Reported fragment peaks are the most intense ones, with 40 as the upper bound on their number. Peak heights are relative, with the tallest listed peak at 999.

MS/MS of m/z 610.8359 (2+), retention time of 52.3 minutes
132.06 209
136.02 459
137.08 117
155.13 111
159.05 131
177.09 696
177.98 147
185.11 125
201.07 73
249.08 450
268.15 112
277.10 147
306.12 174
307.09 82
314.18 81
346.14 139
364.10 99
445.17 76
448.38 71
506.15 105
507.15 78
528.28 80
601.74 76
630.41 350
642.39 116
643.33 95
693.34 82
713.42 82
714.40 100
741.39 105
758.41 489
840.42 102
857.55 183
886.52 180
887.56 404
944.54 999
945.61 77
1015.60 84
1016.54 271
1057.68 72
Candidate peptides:
#1 YLSVQGQLFR[Label:13C(6)15N(4)] (confidence 0.99)
Mods: a heavy SILAC label on R10
Elemental formula: C50[13C]6H87N11[15N]4O15
Precursor error: -1.3 ppm
Share of listed intensity explained: 46%
Backbone bonds with an ion: 6 of 9
Protein: Mitochondrial carrier homolog 1 (MTCH1, Q9NZJ7)
Location: 362-371
Organism: Homo sapiens
Measured neutral mass: 1219.657 Da
Residues whose order the peaks leave open: G6-F9
Fragment ions: 944.54 y8 | 758.41 y6 | 249.08 a2 | 630.41 y5 | 857.55 y7 | 277.10 b2 | 346.14 b3-H2O | 185.11 y1 | 741.39 y6-NH3 | 840.42 y7-NH3 | 364.10 b3 | 314.18 y2-H2O | 945.61 y8+i | 601.74 p-H2O^2 | 1057.68 y9

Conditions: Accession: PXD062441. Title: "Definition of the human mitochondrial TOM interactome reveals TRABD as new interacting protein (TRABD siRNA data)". Biological source: Homo sapiens. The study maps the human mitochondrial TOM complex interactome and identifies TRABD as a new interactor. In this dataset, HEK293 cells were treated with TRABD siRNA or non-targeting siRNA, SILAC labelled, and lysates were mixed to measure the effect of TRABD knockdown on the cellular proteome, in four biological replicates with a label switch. Conditions of this sample: strain: HEK293 Flp-In T-REx; material: whole cell lysate; medium: SILAC DMEM high glucose with 10% dialyzed FBS; time: 72 h after siRNA transfection; silac mix: TRABD siRNA versus non-targeting siRNA. Proteins were subjected to digestion with trypsin. How were the spectra acquired? On Orbitrap Ascend, using HCD. The fragment scans are low resolution (about ±0.5 m/z).